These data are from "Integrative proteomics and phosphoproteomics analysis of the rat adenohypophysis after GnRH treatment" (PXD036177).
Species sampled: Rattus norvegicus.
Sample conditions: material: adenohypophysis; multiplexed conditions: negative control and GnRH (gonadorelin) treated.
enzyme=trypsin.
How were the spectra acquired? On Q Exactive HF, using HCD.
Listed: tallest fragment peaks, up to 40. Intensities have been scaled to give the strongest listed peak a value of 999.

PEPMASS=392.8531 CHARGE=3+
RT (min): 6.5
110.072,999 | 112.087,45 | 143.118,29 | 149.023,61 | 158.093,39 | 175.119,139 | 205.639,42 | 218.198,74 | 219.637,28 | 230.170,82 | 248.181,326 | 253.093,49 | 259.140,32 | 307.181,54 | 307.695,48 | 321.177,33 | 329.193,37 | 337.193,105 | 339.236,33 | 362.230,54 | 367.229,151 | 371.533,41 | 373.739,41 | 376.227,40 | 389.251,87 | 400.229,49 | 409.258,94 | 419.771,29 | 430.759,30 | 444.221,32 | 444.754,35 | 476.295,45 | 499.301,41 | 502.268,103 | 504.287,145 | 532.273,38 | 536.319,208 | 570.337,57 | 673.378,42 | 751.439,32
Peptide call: [+229.1629]-MGNHDM[+15.9949]AR
Estimated probability: 70%
Runners-up: [+229.1629]-M[+15.9949]GNHDMAR - 5%; anything else - 25%
The peaks do not settle the modification site.
Precursor neutral mass: 1175.537 Da
Ions assigned for the leading candidate:
m/z 110.072: H immonium
m/z 112.087: R-17 immonium
m/z 158.093: y1-17
m/z 175.119: y1
m/z 230.170: cleaved tag
m/z 329.193: y3-64
m/z 400.229: b2-18
m/z 444.221: y4-64
m/z 504.287: a3
m/z 532.273: b3